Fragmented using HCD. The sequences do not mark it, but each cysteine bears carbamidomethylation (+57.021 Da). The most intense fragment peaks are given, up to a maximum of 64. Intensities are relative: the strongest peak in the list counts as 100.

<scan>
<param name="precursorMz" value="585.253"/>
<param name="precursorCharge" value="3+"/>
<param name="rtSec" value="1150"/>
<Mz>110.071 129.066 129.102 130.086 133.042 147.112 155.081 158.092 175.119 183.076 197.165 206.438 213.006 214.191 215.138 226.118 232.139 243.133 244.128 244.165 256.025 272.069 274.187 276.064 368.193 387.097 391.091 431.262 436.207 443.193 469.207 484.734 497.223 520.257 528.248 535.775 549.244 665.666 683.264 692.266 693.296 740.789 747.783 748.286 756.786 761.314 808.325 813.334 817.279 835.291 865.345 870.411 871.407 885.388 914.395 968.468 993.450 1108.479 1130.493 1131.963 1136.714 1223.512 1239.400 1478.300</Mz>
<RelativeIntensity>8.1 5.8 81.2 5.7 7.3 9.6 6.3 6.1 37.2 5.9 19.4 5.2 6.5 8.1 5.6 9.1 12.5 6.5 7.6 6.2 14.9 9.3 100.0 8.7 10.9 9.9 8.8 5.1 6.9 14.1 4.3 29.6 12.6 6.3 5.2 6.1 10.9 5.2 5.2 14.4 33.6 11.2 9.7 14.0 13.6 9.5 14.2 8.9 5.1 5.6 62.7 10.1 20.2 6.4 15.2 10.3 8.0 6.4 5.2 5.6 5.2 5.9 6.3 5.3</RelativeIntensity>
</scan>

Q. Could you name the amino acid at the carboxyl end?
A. Arginine, written R.

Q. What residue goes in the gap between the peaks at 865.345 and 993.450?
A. Measured gap 128.105 versus residue mass 128.095: a match to lysine (K).

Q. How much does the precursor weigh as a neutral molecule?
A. 1752.737 Da, the result of (m/z minus 1.00728) times 3.

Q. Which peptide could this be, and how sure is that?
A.
  KIECDDKGDGSCDVR (99%)

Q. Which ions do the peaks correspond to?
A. 175.119 = y1 | 274.187 = y2 | 549.244 = y4 | 693.296 = y6 | 808.325 = y7 | 865.345 = y8 | 993.450 = y9 | 497.223 = y9++ | 1108.479 = y10 | 692.266 = y12++ | 756.786 = y13++ | 813.334 = y14++ | 761.314 = b6 | 683.264 = b12++ | 740.789 = b13++ | 158.092 = y1-NH3 | 747.783 = y13-H2O++ | 871.407 = b7-H2O | 436.207 = b7-H2O++ | 214.191 = a2 | 215.138 = internal IE-CO | 243.133 = internal IE | 244.128 = internal DK | 276.064 = internal CD | 391.091 = internal CDD | 133.042 = C(cam) immonium | 748.286 = y13-H2O++ isotope

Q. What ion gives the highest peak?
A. Peak m/z 274.187 -> y2: the last 2 residues (VR), charge 1+.

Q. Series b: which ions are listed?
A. b6, b12 and b13.